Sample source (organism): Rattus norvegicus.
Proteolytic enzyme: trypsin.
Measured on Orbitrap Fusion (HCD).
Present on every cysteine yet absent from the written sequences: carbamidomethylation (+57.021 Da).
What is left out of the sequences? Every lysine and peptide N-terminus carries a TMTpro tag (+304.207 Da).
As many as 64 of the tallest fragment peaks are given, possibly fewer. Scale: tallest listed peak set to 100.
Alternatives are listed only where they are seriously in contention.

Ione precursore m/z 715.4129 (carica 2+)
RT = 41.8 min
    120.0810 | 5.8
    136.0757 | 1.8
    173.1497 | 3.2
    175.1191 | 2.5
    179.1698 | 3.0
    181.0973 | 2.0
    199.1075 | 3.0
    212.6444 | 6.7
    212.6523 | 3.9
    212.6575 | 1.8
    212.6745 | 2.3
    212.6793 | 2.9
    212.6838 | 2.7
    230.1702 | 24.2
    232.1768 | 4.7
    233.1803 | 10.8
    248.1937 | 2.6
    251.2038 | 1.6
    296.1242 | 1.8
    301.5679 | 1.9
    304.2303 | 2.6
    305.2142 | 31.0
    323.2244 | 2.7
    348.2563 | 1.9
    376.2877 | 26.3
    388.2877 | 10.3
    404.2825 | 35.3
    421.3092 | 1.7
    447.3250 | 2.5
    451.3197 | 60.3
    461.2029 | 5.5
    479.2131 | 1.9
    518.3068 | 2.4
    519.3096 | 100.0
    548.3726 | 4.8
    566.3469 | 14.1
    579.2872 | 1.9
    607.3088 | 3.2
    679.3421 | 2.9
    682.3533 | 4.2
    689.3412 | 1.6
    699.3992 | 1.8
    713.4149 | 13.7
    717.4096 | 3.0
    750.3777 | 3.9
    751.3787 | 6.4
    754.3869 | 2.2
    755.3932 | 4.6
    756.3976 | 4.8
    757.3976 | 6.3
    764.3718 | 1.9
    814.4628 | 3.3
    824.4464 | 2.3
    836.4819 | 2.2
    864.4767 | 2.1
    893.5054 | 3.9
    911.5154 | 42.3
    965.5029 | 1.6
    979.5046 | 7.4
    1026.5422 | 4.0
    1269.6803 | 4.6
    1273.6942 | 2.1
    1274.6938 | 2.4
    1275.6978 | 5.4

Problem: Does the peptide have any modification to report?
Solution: No reportable modification.

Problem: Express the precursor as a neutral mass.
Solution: 1428.811 Da, the result of (m/z minus 1.00728) times 2.

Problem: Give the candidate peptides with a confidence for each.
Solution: VDPTFDK
Match probability: 98%

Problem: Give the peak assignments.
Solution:
451.32	y(1)
566.35	y(2)
713.41	y(3)
814.46	y(4)
911.52	y(5)
1026.54	y(6)
404.28	b(1)
519.31	b(2)
717.41	b(4)
864.48	b(5)
979.50	b(6)
893.51	y(5)-H2O
699.40	b(4)-H2O
376.29	a(1)
836.48	a(5)
181.10	int. PT-H2O
199.11	int. PT
461.20	int. DPTF
120.08	immonium F
305.21	tag ion